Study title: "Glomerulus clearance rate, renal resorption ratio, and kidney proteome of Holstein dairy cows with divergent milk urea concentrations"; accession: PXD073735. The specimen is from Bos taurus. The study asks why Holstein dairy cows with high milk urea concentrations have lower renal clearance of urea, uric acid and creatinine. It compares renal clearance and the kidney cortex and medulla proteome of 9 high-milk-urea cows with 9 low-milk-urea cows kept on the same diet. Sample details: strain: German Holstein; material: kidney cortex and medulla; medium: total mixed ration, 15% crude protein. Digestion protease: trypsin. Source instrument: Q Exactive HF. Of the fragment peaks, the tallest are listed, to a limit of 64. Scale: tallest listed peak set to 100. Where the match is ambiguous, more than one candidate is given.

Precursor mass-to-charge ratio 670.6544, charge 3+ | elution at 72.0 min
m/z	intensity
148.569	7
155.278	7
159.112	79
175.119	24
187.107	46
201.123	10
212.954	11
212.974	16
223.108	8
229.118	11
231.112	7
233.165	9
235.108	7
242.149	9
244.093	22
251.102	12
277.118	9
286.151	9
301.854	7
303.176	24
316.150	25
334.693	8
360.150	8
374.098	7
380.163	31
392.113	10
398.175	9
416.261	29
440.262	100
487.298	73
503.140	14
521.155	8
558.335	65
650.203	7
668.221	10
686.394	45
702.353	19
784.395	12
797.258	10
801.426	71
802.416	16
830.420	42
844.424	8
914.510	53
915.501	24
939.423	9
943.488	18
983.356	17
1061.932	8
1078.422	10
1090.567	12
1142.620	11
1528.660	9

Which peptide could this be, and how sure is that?
SVEFEEM[Oxidation]DILDQAALQR, almost certain

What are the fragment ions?
159.112 a2
487.298 y4
801.426 y7
558.335 y5
914.510 y8
187.107 b2
686.394 y6
416.261 y3
316.150 b3
175.119 y1
303.176 y2
244.093 DQ internal
784.395 y7-NH3
229.118 VE internal
1142.620 y10
392.113 EM[Oxidation]D internal
201.123 VE-CO internal
242.149 LQ internal
286.151 y2-NH3
277.118 EF internal
521.155 EEM[Oxidation]D internal
374.098 EM[Oxidation]D-H2O internal

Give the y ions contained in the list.
y1, y2, y3, y4, y5, y6, y7, y8 and y10.

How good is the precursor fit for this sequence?
Theory gives m/z 670.6543; the error is then +0.1 ppm.

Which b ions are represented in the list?
b2 and b3.

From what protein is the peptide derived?
UDP-glucose 4-epimerase (GALE, Q3T105), residues 59 to 75.